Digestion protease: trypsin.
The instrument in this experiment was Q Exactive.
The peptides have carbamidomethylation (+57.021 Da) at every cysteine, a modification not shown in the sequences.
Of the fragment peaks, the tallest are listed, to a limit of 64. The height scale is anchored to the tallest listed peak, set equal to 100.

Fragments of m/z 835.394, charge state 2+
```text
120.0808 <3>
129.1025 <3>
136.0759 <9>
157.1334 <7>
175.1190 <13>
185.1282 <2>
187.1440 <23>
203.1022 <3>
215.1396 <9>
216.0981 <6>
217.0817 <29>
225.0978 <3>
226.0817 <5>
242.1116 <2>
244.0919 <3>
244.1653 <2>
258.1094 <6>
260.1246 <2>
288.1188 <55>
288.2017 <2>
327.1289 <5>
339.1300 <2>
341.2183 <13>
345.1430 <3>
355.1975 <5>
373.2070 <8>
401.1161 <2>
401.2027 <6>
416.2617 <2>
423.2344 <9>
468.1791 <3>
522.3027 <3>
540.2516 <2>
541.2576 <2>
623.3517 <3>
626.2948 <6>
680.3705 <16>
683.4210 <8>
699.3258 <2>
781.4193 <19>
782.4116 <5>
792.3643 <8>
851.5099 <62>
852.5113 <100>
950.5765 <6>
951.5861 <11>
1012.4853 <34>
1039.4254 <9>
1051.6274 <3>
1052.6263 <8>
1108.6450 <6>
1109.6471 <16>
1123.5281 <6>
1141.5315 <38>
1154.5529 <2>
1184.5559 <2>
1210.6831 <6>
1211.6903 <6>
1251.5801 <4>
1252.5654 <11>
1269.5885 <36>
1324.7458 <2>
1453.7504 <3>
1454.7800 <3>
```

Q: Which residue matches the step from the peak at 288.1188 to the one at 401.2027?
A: Delta = 113.0839; match: leucine or isoleucine (L/I) (residue mass 113.0841).

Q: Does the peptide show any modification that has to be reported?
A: No, there is none to report.

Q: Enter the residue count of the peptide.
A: Length: 15 residues.

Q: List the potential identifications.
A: TDAIQECATGTVFTR
ID confidence: confident

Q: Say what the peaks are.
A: 175.1190 y1, 423.2344 y3, 522.3027 y4, 623.3517 y5, 680.3705 y6, 781.4193 y7, 1012.4853 y9, 1141.5315 y10, 1269.5885 y11, 217.0817 b2, 288.1188 b3, 401.2027 b4, 1123.5281 y10-H2O, 1251.5801 y11-H2O, 1252.5654 y11-NH3, 626.2948 y11-H2O++, 260.1246 a3, 373.2070 a4, 157.1334 int(AI-CO), 185.1282 int(AI), 258.1094 int(QE), 120.0808 immonium F

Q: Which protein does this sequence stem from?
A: Uncharacterized protein (DPMN_042768, A0A9D4D1E3), residues 84 to 98 (other genes whose proteins hold it: 1).